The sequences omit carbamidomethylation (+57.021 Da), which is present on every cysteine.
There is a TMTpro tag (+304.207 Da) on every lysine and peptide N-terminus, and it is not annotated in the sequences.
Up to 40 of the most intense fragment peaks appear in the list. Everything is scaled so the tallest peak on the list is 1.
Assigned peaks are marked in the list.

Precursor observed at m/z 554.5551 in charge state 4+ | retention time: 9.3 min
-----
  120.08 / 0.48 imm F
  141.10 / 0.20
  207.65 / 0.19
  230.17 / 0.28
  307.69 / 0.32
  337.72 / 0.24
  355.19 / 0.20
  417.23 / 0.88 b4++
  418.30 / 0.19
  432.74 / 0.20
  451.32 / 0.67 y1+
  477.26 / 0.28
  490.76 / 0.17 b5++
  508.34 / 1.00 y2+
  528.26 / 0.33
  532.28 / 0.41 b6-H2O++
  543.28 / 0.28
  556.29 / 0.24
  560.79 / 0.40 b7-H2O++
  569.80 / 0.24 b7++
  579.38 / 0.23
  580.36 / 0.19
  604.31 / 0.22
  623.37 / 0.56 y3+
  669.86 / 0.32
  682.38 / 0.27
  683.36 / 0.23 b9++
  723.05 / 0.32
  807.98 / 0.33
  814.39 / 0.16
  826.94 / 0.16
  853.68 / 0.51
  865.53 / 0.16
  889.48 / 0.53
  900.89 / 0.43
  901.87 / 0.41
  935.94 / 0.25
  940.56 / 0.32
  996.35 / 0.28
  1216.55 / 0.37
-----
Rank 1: HLYDFTGNLNLDGK, 99%
Formula: C88[13C]14H157N21[15N]4O29
Share of listed intensity explained: 37%
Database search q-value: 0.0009
Order taken from the database: H1-D4, T6-G7, N8-L9, N10-L11

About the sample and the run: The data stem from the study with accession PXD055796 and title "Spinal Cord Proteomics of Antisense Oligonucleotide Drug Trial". Organism of origin: Homo sapiens. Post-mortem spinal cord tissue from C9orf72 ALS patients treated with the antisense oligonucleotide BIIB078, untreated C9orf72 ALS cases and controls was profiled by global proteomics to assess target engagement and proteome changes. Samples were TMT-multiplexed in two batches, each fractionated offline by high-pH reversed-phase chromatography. Conditions of this sample: run type: fraction series; material: spinal cord tissue; extract: high-pH reversed-phase peptide fraction; fraction: 05. The protease here was trypsin. Instrument = Orbitrap Astral; fragmentation = HCD.